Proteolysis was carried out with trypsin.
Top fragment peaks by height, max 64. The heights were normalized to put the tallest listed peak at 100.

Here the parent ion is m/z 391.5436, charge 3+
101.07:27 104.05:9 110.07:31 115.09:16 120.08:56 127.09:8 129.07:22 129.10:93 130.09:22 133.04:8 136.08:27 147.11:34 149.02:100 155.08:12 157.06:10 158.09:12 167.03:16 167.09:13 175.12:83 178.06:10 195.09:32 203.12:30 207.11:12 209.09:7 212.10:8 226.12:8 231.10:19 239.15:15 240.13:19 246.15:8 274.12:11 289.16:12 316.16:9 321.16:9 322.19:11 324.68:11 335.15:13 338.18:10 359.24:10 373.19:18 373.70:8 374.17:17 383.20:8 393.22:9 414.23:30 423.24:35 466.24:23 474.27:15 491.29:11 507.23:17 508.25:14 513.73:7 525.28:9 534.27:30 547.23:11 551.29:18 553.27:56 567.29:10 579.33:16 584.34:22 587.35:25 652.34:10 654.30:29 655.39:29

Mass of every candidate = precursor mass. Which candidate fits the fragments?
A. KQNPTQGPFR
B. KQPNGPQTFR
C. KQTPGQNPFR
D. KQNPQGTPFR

KQPNGPQTFR (B). Ion matches (b and y): 2 for A, 6 for B, 2 for C and 3 for D.

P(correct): 0.99
Assignments: Imm-Q at 101.07; b2-H2O++ at 120.08; y1+ at 175.12; b4-NH3++ at 226.12; b2-H2O+ at 239.15; b2-NH3+ at 240.13; y5-NH3++ at 316.16; y2+ at 322.19; y5++ at 324.68; y3+ at 423.24; b5-NH3+ at 508.25; b5+ at 525.28; y4-NH3+ at 534.27; y4+ at 551.29